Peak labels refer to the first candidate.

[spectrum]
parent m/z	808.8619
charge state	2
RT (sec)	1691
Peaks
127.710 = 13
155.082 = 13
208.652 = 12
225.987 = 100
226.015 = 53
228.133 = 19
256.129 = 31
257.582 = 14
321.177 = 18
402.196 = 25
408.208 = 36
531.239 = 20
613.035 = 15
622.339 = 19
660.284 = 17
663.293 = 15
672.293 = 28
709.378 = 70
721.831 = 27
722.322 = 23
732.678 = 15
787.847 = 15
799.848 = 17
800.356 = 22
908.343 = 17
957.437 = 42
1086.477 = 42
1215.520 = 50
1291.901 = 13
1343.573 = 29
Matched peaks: 321.177 (y_3+ +SSK), 408.208 (y_4+ +S), 622.339 (y_6+ +TI), 709.378 (y_7+ +S), 957.437 (y_9+ +C[Methylthio]V), 1086.477 (y_10+ +E), 1215.520 (y_11+ +E), 1343.573 (y_12+ +Q), 672.293 (y_12++), 721.831 (y_13++ +V), 402.196 (b_4+), 531.239 (b_5+ +E), 660.284 (b_6+ +E), 908.343 (b_8+ +C[Methylthio]V), 663.293 (y_12-H2O++), 256.129 (b_3-H2O+), 799.848 (precursor-H2O++), 800.356 (precursor-NH3++), 228.133 (int. VQ)
Suggested sequence: SSVQEEC[Methylthio]VSTISSSK
Chance of being right: 99%
Mods: methylthio (MMTS) blocking on C7 | Chemical formula: C63H109N17O28S2 | Calculated mass: 1615.7069 Da | Bonds covered: 9 of 14 | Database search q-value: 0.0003 | Source protein: tRNA methyltransferase 10 homolog C (TRMT10C, Q7L0Y3) | Organism: Homo sapiens | Measured neutral mass: 1615.709 Da | Residues the ladder does not order: C7-V8, T10-I11, S13-K15

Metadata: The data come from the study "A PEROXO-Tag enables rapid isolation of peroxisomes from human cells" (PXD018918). Sample: Homo sapiens. Sample details: strain: HEK293T; material: peroxisome immunoprecipitate; extract: anti-HA immunoprecipitation (PEROXO-IP); pool: Control-PEROXO and HA-PEROXO cells combined, high pH fractionated. enzyme=trypsin. Fragmentation by HCD; spectra measured on Q Exactive HF-X.